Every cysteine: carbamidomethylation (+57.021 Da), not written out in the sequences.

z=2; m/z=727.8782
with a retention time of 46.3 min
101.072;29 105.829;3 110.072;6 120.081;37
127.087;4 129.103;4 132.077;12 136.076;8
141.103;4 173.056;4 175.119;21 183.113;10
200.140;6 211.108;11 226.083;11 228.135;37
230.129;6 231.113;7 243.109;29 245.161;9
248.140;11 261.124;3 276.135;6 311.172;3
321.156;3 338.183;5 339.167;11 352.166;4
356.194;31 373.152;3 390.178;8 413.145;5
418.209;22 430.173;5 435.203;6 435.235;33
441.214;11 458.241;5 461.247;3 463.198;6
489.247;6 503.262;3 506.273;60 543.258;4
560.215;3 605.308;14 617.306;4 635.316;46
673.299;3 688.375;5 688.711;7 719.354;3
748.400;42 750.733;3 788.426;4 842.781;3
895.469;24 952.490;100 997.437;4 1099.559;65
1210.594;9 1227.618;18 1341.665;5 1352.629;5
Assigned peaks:
101.072  Imm-Q
120.081  Imm-F
136.076  Imm-Y
175.119  y(1)
200.140  a(2)
211.108  b(2)-17
228.135  b(2)
243.109  internal NQ
248.140  internal QF-28
261.124  internal PY
276.135  internal QF
321.156  y(2)-17
338.183  y(2)
339.167  b(3)-17
352.166  internal FGF
356.194  b(3)
390.178  internal NQF
418.209  y(3)-17
435.235  y(3)
489.247  y(4)-17
503.262  b(4)
506.273  y(4)
543.258  b(5)-17
605.308  y(10)-18^2+
617.306  y(5)-18
635.316  y(5)
748.400  y(6)
895.469  y(7)
952.490  y(8)
1099.559  y(9)
1210.594  y(10)-17
1227.618  y(10)
1341.665  y(11)
Sequence: INQFGFIEAPYR, probability 99%
Modified residues: none
Explained intensity: 81%
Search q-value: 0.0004
From protein: DNA-directed RNA polymerase subunit beta (rpoB, A0A0S4KTQ2)
Residues: 588-599
Neutral mass: 1453.742 Da
Stretches of unproven order: none

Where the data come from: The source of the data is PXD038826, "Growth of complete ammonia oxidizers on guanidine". The sample derives from Candidatus Nitrospira inopinata. Cells lysed in urea/thiourea, reduced with DTT, alkylated with iodoacetamide, trypsin digested, desalted on C18 ZipTips; nanoLC-MS on Q Exactive HF, Orbitrap MS 350-1550 m/z at 120,000 resolution. The proteins were cleaved with trypsin. MS instrument: Q Exactive HF | fragmentation: HCD.